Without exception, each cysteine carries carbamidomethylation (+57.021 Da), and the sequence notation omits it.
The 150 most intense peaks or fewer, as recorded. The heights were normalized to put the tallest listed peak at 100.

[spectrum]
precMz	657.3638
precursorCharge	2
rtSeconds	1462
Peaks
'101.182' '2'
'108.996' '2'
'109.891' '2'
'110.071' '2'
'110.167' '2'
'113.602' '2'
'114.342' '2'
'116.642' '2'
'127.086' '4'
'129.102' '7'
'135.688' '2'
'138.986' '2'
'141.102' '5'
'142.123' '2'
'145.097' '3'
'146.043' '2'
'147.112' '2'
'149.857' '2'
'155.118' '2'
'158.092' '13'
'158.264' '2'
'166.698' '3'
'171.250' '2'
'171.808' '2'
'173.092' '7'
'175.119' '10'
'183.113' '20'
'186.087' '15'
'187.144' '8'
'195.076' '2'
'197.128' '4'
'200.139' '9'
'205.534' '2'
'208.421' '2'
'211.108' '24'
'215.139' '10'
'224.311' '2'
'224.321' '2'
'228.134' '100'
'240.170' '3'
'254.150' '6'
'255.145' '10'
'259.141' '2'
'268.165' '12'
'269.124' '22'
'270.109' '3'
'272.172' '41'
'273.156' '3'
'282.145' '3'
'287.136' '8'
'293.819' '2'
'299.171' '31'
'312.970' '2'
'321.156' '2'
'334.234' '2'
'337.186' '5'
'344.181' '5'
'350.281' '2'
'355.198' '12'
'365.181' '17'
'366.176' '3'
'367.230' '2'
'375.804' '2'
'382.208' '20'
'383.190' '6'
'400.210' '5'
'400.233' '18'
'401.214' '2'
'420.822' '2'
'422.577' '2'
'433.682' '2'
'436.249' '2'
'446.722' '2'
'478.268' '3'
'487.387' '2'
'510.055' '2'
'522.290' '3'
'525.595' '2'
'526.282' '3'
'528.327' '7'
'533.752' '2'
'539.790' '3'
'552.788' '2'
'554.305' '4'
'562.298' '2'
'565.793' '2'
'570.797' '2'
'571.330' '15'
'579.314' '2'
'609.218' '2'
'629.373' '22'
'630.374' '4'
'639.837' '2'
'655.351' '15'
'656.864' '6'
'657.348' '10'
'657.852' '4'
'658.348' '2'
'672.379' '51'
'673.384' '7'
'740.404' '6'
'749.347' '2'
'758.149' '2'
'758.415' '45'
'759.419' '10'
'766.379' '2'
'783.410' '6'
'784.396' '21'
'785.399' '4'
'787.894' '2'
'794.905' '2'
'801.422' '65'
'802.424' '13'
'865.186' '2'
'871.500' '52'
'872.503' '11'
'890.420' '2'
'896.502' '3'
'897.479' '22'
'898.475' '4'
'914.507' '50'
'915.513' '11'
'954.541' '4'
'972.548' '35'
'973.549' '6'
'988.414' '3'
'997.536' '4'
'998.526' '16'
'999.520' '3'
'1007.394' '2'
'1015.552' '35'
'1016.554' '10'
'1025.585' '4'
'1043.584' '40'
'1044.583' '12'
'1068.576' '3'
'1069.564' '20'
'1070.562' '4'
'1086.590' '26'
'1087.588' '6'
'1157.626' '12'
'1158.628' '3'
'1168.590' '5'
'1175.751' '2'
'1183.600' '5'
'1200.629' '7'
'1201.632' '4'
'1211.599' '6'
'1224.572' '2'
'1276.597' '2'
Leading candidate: INATLETK[Carbamyl]QPR
Confidence: 99%
PTMs: carbamylation on K8
Molecular formula: C55H96N18O19
Error: +2.4 ppm
Intensity explained: 53%
Cleavages seen: 9 of 10
Identified fragments: internal-AT-28 145.097 | y1-17 158.092 | internal-AT 173.092 | y1 175.119 | internal-NA 186.087 | internal-TL-28 187.144 | internal-TL-18 197.128 | a2 200.139 | b2-17 211.108 | internal-TL 215.139 | b2 228.134 | y2-17 255.145 | internal-NAT-18 269.124 | y2 272.172 | internal-TK[Carbamyl] 273.156 | b3-17 282.145 | internal-NAT 287.136 | b3 299.171 | internal-TLE 344.181 | b4-18 382.208 | b4-17 383.190 | y3 400.233 | internal-TK[Carbamyl]Q 401.214 | y4-17 554.305 | y4 571.330 | y5-17 655.351 | y5 672.379 | y5 13C 673.384 | y6-18 783.410 | y6-17 784.396 | y6-17 13C 785.399 | y6 801.422 | y6 13C 802.424 | y7-18 896.502 | y8-18 997.536 | y8-17 998.526 | y8 1015.552 | y8 13C 1016.554 | y9-18 1068.576 | y9-17 1069.564 | y9-17 13C 1070.562 | y9 1086.590 | y9 13C 1087.588 | y10-17 1183.600 | y10 1200.629 | y10 13C 1201.632

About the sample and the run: Species sampled: Homo sapiens. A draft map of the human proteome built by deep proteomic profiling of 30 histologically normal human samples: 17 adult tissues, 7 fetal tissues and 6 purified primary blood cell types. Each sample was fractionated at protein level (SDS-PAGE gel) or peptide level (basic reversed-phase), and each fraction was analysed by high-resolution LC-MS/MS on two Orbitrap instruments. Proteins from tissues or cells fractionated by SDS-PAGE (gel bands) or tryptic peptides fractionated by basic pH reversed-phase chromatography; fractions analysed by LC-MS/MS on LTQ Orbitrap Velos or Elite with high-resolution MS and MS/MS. Recorded for this sample: clinical group: histologically normal; time: adult; material: esophagus; extract: basic reversed-phase peptide fractionation; method: basic reversed-phase fractionation, LTQ Orbitrap Velos; fraction: 13. The digestion used trypsin. Frag. method: HCD.